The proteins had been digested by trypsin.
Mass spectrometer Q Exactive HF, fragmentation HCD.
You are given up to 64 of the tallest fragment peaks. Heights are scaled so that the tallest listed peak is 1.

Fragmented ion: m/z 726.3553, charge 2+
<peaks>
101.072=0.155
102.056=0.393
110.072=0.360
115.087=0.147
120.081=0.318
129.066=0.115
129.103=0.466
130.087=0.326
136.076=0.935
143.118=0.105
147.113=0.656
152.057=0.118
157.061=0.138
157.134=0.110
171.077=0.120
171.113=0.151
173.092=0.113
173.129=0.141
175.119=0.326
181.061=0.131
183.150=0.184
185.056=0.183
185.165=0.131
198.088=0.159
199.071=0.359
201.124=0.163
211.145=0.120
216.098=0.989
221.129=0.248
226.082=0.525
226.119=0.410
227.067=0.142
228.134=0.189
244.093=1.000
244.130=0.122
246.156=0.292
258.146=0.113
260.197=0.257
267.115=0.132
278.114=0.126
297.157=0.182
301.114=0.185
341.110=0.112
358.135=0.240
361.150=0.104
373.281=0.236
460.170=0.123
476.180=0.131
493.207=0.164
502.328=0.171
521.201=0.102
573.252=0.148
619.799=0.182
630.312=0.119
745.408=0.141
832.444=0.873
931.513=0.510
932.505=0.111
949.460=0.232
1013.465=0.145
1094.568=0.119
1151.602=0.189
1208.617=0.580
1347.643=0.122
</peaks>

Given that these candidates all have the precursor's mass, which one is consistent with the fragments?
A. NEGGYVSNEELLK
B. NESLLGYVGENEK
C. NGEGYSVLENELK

A - NEGGYVSNEELLK. b and y ions with a match: 14 for A, 3 for B and 9 for C.

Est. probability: 0.99
Ion assignments:
- E immonium, 102.056
- y1-H2O, 129.103
- y1-NH3, 130.087
- Y immonium, 136.076
- y1, 147.113
- a2, 216.098
- b2-H2O, 226.082
- b2-NH3, 227.067
- b2, 244.093
- y2, 260.197
- internal-GGY, 278.114
- b3, 301.114
- b4-NH3, 341.110
- b4, 358.135
- y3, 373.281
- internal-SNEE, 460.170
- a5, 493.207
- y4, 502.328
- b5, 521.201
- y6, 745.408
- y7, 832.444
- y8, 931.513
- y9, 1094.568
- y10, 1151.602
- y11, 1208.617